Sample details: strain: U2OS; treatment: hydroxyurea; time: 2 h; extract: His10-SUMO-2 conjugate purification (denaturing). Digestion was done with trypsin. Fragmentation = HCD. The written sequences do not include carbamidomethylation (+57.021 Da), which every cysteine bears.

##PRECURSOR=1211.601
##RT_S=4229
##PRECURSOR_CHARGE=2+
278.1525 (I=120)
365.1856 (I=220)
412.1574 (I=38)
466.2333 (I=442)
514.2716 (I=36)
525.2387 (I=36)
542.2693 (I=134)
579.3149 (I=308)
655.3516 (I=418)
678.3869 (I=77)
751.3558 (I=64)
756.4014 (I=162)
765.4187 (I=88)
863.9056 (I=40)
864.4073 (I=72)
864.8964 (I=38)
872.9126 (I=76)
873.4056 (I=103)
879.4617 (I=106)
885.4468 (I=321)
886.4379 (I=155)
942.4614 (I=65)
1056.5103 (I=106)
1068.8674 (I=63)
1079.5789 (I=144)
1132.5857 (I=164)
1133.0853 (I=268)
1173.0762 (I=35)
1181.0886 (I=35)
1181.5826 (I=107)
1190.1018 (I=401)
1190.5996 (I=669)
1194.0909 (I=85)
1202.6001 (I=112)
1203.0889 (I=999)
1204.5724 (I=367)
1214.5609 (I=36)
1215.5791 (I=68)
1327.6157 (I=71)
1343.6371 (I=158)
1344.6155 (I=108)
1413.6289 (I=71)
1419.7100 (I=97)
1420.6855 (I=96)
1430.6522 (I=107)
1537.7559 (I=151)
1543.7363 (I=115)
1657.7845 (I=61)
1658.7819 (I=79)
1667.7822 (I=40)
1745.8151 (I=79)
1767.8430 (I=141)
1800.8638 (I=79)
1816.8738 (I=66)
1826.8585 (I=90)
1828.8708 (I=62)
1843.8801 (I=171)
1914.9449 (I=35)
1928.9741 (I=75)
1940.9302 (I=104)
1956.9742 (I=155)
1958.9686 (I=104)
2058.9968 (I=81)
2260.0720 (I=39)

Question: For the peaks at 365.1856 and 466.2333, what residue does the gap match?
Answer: Spacing 101.0477 -> threonine (T), residue mass 101.0477.

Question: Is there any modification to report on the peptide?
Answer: Reportable modification: yes; carbamylation on the N-terminus.

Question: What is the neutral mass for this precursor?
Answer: (m/z − 1.00728) × 2 = 2421.187 Da.

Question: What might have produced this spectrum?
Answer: [+43.0058]-DRNIITEGNGTESLNSVITSMK
P(correct): 0.99
Close rivals: none in contention

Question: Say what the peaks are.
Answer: 278.1525 (y2), 365.1856 (y3), 412.1574 (b3-NH3), 466.2333 (y4), 514.2716 (a4), 525.2387 (b4-NH3), 542.2693 (b4), 579.3149 (y5), 655.3516 (b5), 678.3869 (y6), 756.4014 (b6), 765.4187 (y7), 863.9056 (b16-H2O²⁺), 864.4073 (b16-H2O²⁺ iso1), 872.9126 (b16²⁺), 879.4617 (y8), 885.4468 (b7), 942.4614 (b8), 1056.5103 (b9), 1079.5789 (y10), 1132.5857 (y21²⁺), 1133.0853 (y21²⁺ iso1), 1190.5996 (y11-H2O), 1202.6001 (p-H2O²⁺), 1203.0889 (p-NH3²⁺), 1413.6289 (b13-NH3), 1430.6522 (b13), 1537.7559 (y15), 1543.7363 (b14), 1657.7845 (b15), 1658.7819 (b15 iso1), 1767.8430 (y17), 1826.8585 (b17-NH3), 1843.8801 (b17), 1928.9741 (a18), 1956.9742 (b18)

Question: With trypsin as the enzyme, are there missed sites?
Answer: 1 (after R2).

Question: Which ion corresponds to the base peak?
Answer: The signal at m/z 1203.0889 corresponds to p-NH3²⁺, namely the whole peptide after loss of ammonia.

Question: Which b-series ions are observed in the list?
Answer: b4, b5, b6, b7, b8, b9, b13, b14, b15, b16, b17 and b18.

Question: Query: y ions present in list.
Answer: y2, y3, y4, y5, y6, y7, y8, y10, y15, y17 and y21.